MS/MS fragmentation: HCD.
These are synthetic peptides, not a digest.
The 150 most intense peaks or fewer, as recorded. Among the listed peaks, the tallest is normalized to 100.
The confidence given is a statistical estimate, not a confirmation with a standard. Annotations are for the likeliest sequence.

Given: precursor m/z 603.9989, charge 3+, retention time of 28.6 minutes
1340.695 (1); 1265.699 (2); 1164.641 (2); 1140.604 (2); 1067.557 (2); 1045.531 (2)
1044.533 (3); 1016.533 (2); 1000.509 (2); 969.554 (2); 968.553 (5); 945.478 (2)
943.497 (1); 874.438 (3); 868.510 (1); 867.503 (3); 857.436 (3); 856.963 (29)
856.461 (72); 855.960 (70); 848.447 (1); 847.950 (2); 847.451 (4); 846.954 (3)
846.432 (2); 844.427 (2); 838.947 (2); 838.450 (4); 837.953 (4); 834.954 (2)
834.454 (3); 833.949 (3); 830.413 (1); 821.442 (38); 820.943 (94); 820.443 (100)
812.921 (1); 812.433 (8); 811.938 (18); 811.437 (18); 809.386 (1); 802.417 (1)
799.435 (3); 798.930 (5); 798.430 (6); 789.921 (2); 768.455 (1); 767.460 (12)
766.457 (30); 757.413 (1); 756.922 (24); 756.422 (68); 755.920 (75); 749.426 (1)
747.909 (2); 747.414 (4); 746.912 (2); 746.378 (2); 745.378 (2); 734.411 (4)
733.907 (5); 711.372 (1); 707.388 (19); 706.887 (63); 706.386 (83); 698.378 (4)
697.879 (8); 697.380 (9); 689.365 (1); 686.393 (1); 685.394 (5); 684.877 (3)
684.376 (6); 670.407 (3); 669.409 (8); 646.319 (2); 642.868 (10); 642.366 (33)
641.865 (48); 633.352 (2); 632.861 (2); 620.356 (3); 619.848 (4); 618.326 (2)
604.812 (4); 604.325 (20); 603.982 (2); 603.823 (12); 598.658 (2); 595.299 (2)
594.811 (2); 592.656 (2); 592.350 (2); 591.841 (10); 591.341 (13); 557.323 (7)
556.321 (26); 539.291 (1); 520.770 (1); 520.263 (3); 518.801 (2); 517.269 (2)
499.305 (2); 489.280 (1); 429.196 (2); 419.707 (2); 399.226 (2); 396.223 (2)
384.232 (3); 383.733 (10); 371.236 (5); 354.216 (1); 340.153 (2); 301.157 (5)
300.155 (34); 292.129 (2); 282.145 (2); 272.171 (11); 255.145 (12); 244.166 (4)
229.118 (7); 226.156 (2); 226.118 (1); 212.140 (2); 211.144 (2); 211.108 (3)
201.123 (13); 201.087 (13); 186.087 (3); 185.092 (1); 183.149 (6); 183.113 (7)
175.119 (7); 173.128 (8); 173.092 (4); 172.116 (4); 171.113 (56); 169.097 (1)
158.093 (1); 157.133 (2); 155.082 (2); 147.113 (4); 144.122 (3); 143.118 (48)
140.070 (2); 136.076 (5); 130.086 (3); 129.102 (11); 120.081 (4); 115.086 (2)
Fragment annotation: y15^2+ at 820.443, y15^2+ isotope at 820.943, y13^2+ at 706.386, y14^2+ at 755.920, y16^2+ isotope at 856.461, y16^2+ at 855.960, y14^2+ isotope at 756.422, y13^2+ isotope at 706.887, b2 at 171.113, a2 at 143.118, y12^2+ at 641.865, y15^2+ 2nd isotope at 821.442, b3 at 300.155, y12^2+ isotope at 642.366, y7 at 766.457, y16^2+ 2nd isotope at 856.963, y5 at 556.321, y14^2+ 2nd isotope at 756.922, y13^2+ 2nd isotope at 707.388, y15-H2O^2+ isotope at 811.938, y15-H2O^2+ at 811.437, internal-EV-CO at 201.123, y11^2+ at 591.341, internal-AE at 201.087, y7 isotope at 767.460, y2-NH3 at 255.145, y2 at 272.171, y11^2+ isotope at 591.841, y12^2+ 2nd isotope at 642.868, y7^2+ at 383.733, y13-H2O^2+ at 697.380, y15-H2O^2+ 2nd isotope at 812.433, y13-H2O^2+ isotope at 697.879, y6 at 669.409, y5 isotope at 557.323, y1 at 175.119, internal-EV at 229.118, internal-PL-CO at 183.149, y9 at 968.553, b3 isotope at 301.157, y13-H2O^2+ 2nd isotope at 698.378, internal-AE-CO at 173.092, b2 isotope at 172.116, y16-NH3^2+ at 847.451, y14-NH3^2+ at 747.414, y6 isotope at 670.407, b10 at 1044.533, internal-EV-H2O at 211.108, y8 at 867.503, y16-H2O^2+ at 846.954, y7^2+ isotope at 384.232, a2 isotope at 144.122, internal-GQ at 186.087, b4 at 399.226, y9 isotope at 969.554, internal-AEVE at 429.196, y14-NH3^2+ isotope at 747.909, y14-H2O^2+ at 746.912, a10 at 1016.533, internal-PL at 211.144, y16-NH3^2+ isotope at 847.950, y12-NH3^2+ at 633.352, internal-PLGQ at 396.223, y12-H2O^2+ at 632.861, b3-H2O at 282.145, y12-NH3 at 1265.699, y11-NH3 at 1164.641, b10 isotope at 1045.531, y7-NH3 at 749.426, b14-H2O^2+ at 711.372, y5-NH3 at 539.291, y3-NH3 at 354.216, y8 isotope at 868.510, y16-NH3^2+ 2nd isotope at 848.447, y1-NH3 at 158.093
Best match: VAEVETGRTTPLGQVPR
Certainty: firm, 99%
Precursor mass error: +0.2 ppm
Matched intensity: 85%
Precursor neutral mass: 1808.975 Da